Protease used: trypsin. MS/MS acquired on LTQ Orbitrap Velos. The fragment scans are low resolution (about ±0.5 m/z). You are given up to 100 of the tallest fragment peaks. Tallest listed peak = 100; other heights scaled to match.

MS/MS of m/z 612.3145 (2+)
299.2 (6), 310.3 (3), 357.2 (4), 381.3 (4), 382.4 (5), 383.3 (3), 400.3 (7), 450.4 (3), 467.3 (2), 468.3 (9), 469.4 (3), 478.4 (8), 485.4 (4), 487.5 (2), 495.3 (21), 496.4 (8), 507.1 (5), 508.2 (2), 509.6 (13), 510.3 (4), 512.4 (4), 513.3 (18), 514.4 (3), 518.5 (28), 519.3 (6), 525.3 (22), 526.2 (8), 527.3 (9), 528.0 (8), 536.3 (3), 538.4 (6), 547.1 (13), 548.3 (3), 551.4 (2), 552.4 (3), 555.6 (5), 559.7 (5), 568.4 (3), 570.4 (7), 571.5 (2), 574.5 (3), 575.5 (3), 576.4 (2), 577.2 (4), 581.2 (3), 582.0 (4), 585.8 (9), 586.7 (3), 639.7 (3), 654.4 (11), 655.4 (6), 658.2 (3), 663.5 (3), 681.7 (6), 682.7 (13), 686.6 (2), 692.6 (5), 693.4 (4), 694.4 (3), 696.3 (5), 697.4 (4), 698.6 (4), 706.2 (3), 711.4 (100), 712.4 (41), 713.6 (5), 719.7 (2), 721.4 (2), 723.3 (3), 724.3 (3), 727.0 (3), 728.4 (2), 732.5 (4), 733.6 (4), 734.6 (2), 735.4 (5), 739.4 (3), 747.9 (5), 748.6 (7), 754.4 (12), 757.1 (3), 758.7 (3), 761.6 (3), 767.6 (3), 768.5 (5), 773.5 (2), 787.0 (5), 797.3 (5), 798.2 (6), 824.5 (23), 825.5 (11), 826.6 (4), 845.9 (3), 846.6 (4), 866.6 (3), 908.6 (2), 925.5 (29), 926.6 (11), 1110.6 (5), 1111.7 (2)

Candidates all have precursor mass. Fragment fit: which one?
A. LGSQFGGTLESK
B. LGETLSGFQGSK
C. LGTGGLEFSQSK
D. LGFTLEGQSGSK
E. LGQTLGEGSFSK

The peptide is LGQTLGEGSFSK (E).

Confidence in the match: 99%
Peaks accounted for: 299.2 -> b3, 381.3 -> y3, 400.3 -> b4, 468.3 -> y4, 469.4 -> y4 M+1, 485.4 -> a5, 495.3 -> b5-H2O, 513.3 -> b5, 514.4 -> b5 M+1, 518.5 -> y10-H2O(2+), 525.3 -> y5, 526.2 -> y5 M+1, 527.3 -> y10(2+), 552.4 -> b6-H2O, 570.4 -> b6, 571.5 -> b6 M+1, 654.4 -> y6, 711.4 -> y7, 712.4 -> y7 M+1, 824.5 -> y8, 925.5 -> y9, 926.6 -> y9 M+1, 1110.6 -> y11, 1111.7 -> y11 M+1